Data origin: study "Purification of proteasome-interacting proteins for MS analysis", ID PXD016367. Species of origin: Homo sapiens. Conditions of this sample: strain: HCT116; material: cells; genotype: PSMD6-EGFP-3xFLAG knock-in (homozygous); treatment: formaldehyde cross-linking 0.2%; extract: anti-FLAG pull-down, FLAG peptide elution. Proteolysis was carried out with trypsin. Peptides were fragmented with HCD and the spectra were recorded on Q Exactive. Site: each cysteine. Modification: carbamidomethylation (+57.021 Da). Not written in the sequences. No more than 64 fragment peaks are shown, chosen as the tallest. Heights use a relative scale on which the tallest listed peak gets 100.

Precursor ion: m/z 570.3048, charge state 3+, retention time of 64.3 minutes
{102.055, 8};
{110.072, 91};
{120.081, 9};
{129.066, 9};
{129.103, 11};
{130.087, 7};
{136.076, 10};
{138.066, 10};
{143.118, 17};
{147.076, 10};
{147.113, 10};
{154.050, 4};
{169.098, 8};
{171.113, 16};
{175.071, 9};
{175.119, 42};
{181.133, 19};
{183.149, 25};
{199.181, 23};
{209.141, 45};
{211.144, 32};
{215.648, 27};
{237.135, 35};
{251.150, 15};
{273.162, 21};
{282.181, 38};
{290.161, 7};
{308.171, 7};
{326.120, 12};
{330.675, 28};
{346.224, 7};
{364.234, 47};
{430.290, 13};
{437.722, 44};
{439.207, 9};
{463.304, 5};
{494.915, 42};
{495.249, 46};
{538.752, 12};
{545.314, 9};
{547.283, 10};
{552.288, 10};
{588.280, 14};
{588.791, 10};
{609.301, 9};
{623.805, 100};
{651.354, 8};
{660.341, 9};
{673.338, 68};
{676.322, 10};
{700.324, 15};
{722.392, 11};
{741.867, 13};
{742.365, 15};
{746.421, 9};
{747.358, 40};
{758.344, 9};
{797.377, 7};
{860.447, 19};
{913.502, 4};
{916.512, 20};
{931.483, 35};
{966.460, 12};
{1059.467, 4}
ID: LLHVAVSDVN[Deamidated]DDVRR
How sure: very strong, 99%
Alternative assignments: nothing close
Modifications: deamidation on N10; Chemical formula: C72H121N23O25; Monoisotopic mass: 1707.8904 Da; Precursor error: +1.3 ppm; Bonds covered: 10 of 14; Protein: 26S proteasome non-ATPase regulatory subunit 1 (PSMD1, Q99460); Residues: 602-616; Organism: Homo sapiens; Measured neutral mass: 1707.893 Da
What each peak is: imm. H (110.072); internal-VA-CO (143.118); internal-VA (171.113); y1 (175.119); a2 (199.181); internal-HV-CO (209.141); y3++ (215.648); internal-HV (237.135); internal-LH (251.150); y4++ (273.162); internal-HVA (308.171); y5++ (330.675); b3-H2O (346.224); b3 (364.234); y3 (430.290); y7++ (437.722); b4 (463.304); y13+++ (494.915); y13+++ isotope (495.249); y9++ (538.752); y4 (545.314); y10++ (588.280); y11++ (623.805); y5 (660.341); y12++ (673.338); y13++ (741.867); y13++ isotope (742.365); y6-NH3 (758.344); y9-NH3 (1059.467)